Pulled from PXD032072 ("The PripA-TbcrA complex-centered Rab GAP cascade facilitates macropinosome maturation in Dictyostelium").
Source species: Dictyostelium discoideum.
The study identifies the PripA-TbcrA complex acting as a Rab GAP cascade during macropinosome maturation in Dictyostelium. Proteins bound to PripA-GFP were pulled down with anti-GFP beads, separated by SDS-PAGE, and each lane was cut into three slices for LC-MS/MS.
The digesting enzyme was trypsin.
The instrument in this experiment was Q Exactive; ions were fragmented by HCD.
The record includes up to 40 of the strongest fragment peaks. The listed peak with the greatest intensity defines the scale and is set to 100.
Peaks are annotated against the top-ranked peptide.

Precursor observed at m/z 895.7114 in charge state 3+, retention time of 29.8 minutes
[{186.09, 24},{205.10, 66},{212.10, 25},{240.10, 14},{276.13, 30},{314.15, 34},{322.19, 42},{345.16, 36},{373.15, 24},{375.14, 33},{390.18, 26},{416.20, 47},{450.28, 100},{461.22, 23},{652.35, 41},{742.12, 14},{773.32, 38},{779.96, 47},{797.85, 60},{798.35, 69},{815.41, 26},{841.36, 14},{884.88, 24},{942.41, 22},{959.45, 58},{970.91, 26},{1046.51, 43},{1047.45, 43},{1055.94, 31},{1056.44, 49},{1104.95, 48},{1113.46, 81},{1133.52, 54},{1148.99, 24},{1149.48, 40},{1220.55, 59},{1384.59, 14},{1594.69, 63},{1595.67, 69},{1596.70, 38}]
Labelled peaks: int. AN (186.09) | b2 (205.10) | int. PN (212.10) | b3 (276.13) | int. GANA (314.15) | b4-NH3 (373.15) | int. PNM(diox) (375.14) | b4 (390.18) | y3 (450.28) | b5 (461.22) | y5 (652.35) | y14 2+ (797.85) | y14 2+ iso1 (798.35) | y6 (815.41) | y15 2+ (841.36) | y16 2+ (884.88) | y8 (959.45) | y9 (1046.51) | y20 2+ (1055.94) | y20 2+ iso1 (1056.44) | y10 (1133.52) | y11 (1220.55) | y14 (1594.69)
Best candidate: FGANANGNGNSSPNM(diox)SSSGSYSDFRK
Confidence: 85%
Competing matches: another sequence or form [15%]
Modifications: dioxidation on M15; Calculated mass: 2684.1157 Da; Mass error: -1.3 ppm; Explained intensity: 60%; Cleavages seen: 15 of 25; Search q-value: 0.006; Organism: Dictyostelium discoideum; Measured neutral mass: 2684.112 Da